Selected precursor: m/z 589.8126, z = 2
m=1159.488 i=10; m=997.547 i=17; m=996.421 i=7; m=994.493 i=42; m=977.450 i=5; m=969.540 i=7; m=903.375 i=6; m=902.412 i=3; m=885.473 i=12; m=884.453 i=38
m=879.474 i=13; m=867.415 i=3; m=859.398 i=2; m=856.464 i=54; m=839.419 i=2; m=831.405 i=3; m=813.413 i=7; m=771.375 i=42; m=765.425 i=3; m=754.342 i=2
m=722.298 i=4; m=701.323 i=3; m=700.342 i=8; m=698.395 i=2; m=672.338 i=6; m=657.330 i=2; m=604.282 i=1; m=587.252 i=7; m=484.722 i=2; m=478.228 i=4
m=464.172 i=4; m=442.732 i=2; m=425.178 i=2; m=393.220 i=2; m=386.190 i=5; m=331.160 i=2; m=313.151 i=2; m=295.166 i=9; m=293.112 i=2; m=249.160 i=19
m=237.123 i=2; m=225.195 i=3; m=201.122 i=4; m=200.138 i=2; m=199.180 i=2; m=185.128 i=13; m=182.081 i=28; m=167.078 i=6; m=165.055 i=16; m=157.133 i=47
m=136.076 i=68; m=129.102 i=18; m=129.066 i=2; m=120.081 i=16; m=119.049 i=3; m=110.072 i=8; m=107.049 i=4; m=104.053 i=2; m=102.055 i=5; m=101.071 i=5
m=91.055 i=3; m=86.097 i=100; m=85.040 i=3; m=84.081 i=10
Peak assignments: y1+ +Y 182.081, y2+ +L 295.166, y6+ 765.425, y7+ +N 879.474, y8+ +D 994.493, b2+ +AI 185.128, b6+ 657.330, b7+ +N 771.375, b7++ 386.190, b8+ +I 884.453, b8++ 442.732, b9+ +L 997.547, b7-NH3+ 754.342, a2+ 157.133, a8+ 856.464, Imm-L/I 86.097, Imm-Y 136.076
Peptide matches:
1) AIDNSRNILY	very strong
Mods: none
Chemical formula: C51H83N15O17
Calculated monoisotopic mass: 1177.6091 Da
Precursor mass error: +1.3 ppm
Intensity explained: 66%
Backbone bonds with an ion: 7 of 9
Residues whose order the peaks leave open: A1-I2, S5-R6

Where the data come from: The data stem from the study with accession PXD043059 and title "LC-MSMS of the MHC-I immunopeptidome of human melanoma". Sample organism: Homo sapiens. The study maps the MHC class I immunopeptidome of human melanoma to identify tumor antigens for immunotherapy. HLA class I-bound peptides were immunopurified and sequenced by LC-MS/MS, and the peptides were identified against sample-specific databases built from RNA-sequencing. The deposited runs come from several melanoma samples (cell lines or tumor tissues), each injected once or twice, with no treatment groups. Conditions of this sample: extract: MHC class I immunoprecipitated peptides. No protease was used to prepare these peptides. The instrument was orbitrap.